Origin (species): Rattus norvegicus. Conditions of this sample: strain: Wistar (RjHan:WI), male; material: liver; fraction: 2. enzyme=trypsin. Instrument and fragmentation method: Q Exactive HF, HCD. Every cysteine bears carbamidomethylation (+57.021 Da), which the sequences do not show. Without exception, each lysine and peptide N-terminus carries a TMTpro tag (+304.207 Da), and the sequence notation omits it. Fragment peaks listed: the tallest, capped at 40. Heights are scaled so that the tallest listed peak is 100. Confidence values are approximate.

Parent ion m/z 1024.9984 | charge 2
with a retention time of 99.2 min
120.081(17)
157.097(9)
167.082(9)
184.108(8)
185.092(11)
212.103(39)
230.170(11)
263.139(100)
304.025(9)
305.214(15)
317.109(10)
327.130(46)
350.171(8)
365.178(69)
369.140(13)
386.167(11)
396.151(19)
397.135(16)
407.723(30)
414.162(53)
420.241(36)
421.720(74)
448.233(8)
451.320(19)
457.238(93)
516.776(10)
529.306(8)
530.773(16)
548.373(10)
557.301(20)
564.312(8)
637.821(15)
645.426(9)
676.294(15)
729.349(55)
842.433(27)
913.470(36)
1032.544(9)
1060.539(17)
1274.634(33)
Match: DHGDLAFVDVPNDSPF
Estimated confidence: secure
Not ruled out: nothing close
Mods: only the fixed ones | Molecular formula: C86[13C]7H134N20[15N]2O30 | Backbone bonds with an ion: 10 of 15 | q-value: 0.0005 | Neutral mass: 2047.982 Da | Order not shown by the fragments: G3-D4, V8-D9, P11-D13, P15-F16
Marked peaks: imm. F 120.081; y(2) 263.139; whole tag 305.214; NDS internal 317.109; PND internal 327.130; y(3) 350.171; PNDS internal 414.162; b(1) 420.241; a(2) 529.306; b(2) 557.301; b(9)^2 637.821; y(6) 676.294; b(4) 729.349; b(5) 842.433; b(6) 913.470; a(7) 1032.544; b(7) 1060.539; b(9) 1274.634